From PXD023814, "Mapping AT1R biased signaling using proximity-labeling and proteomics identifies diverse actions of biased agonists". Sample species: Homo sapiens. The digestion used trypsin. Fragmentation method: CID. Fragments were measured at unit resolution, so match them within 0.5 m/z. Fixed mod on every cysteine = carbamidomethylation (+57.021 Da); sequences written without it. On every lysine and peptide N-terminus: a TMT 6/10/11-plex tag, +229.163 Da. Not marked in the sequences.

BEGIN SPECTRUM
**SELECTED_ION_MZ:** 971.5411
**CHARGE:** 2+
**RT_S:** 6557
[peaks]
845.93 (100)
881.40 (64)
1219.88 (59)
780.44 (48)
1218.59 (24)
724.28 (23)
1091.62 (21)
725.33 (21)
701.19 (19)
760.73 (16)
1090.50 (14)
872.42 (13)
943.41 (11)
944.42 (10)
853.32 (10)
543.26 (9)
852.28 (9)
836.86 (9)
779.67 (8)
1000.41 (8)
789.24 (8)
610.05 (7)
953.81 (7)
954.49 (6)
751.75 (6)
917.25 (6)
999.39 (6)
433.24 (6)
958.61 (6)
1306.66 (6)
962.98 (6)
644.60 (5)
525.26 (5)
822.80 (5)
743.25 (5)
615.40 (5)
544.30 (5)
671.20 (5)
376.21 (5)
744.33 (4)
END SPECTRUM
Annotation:
y7+ 724.28
b5+ 743.25
y9+ 852.28
b7+ 943.41
y10+ 999.39
b8+ 1090.50
b10+ 1218.59
Call: ISAIESLFGASLTGIAY, fairly confident, 85%; something unlisted, doubtful, 15%
PTMs: only the fixed ones; Theoretical neutral mass: 1941.0662 Da; Mass error: +0.8 ppm; Neutral mass: 1941.068 Da; Specificity: one end was not made by the enzyme; Order not shown by the fragments: I1-E5, S6-L7, G9-A10, S11-Y17